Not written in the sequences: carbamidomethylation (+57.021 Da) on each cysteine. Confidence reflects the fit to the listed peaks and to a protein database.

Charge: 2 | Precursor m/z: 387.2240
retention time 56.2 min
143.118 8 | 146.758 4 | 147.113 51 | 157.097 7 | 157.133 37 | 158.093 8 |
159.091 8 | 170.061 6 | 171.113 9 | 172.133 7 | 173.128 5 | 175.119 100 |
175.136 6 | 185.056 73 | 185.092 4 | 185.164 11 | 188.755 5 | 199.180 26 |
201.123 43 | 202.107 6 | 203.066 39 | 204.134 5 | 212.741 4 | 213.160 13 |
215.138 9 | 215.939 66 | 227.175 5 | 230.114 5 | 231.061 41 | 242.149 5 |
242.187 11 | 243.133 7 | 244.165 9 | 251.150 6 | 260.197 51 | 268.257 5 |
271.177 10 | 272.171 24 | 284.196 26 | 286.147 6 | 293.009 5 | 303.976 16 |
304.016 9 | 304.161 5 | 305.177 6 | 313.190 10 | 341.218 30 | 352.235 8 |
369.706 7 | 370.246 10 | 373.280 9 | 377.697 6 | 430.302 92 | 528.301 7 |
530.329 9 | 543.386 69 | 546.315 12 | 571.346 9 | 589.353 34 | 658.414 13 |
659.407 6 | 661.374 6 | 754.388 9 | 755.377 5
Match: DDIGLLK (moderate); alternatively DDLGLLK (very low)
Precursor neutral mass: 772.433 Da
What each peak is under the best match: y1 at 147.113, a2 at 203.066, b2 at 231.061, y2-18 at 242.187, y2 at 260.197, int(IGL) at 284.196, y3 at 373.280, y4 at 430.302, y5 at 543.386, y6 at 658.414

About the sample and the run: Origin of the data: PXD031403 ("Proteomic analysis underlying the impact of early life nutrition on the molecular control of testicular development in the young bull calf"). The sample derives from Bos taurus. Sample conditions: material: testes parenchyma. Cleavage enzyme: trypsin. Measured on Q Exactive (HCD).